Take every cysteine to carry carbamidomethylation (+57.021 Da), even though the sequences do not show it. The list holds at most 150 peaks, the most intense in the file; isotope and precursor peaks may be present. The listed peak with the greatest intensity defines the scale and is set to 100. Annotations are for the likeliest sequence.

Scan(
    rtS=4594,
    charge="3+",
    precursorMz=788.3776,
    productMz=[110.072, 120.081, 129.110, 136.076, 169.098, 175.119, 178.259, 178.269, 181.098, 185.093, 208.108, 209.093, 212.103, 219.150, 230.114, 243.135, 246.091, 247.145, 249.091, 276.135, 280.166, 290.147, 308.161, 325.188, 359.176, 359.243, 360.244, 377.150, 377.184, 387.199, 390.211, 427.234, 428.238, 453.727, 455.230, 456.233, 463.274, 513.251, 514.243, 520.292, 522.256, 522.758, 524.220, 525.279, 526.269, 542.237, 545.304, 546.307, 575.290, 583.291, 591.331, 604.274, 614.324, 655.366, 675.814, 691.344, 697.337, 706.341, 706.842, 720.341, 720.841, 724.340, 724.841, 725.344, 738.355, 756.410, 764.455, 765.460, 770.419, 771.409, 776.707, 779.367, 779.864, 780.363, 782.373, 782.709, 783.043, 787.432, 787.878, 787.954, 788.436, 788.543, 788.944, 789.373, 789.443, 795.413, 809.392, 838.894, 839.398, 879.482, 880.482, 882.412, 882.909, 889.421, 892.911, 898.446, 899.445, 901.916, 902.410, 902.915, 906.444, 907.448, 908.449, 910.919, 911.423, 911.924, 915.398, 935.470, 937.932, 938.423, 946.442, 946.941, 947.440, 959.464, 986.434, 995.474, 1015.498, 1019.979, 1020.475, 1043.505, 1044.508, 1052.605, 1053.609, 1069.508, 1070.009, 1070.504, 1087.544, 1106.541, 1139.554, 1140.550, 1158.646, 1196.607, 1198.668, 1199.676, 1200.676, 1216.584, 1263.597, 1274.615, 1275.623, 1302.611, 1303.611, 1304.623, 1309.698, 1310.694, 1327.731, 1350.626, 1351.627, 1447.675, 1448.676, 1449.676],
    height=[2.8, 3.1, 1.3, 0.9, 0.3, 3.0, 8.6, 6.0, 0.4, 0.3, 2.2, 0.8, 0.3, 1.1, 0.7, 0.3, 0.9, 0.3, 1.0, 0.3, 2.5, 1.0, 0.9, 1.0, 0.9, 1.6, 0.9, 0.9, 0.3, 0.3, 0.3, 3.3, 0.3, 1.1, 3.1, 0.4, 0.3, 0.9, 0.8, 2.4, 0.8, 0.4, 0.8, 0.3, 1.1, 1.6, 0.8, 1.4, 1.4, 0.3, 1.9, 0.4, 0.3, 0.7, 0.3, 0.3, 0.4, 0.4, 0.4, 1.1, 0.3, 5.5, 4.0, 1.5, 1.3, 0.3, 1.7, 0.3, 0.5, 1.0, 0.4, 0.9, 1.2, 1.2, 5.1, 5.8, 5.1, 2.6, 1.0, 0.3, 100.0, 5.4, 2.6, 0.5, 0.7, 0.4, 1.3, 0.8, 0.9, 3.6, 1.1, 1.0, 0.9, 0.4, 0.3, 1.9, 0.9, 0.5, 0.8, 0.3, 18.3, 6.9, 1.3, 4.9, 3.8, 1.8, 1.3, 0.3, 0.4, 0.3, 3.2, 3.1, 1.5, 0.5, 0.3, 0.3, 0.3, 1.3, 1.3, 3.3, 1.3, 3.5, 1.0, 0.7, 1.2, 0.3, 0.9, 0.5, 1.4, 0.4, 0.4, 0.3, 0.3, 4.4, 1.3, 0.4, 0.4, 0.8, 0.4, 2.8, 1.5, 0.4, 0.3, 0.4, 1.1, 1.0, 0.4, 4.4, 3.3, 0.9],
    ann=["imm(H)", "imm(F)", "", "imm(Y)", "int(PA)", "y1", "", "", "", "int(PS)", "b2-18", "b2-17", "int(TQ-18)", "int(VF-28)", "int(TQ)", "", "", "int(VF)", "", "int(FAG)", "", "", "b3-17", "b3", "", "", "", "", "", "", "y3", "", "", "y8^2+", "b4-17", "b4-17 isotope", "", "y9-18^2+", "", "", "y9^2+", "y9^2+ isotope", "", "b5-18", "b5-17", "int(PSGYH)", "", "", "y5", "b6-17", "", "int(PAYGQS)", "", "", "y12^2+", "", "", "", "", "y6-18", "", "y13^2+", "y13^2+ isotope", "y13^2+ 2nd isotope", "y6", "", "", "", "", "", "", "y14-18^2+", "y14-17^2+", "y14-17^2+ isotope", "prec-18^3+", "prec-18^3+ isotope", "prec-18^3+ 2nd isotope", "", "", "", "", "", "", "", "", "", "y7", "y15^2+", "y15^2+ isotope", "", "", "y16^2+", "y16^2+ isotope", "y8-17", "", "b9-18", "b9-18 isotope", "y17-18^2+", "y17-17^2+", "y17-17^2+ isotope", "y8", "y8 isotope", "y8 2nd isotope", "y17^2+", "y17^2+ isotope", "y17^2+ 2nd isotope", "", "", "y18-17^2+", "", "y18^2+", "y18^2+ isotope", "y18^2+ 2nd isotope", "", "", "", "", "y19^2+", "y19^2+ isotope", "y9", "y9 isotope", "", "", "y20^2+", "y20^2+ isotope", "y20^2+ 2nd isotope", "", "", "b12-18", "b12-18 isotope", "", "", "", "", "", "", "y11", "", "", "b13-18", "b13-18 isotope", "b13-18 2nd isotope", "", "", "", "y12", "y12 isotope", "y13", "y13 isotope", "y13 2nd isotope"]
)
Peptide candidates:
#1 QPVFAGSTQPSGYHPAYGQSQR [99%]
Protein match: Hypothetical conserved protein (RHE_CH03022, Q2K5U7) | Protein's organism: Rhizobium etli | Order not fixed by the main ion series: Q1-P2, T8-Q9, G12-Y13, G18-Q19, S20-Q21

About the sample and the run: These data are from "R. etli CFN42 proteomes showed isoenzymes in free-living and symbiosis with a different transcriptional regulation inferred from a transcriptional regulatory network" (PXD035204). Sampled organism(s): Rhizobium etli CFN 42. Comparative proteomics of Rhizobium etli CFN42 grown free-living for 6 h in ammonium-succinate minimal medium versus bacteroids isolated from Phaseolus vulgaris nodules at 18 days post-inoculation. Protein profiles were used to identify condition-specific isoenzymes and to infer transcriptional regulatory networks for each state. Experimental condition: strain: CFN42; material: free-living cells; setting: free-living culture; time: 6 h growth; medium: minimal medium with ammonium chloride and succinate. Proteins were proteolysed with trypsin. Setup: LTQ, HCD.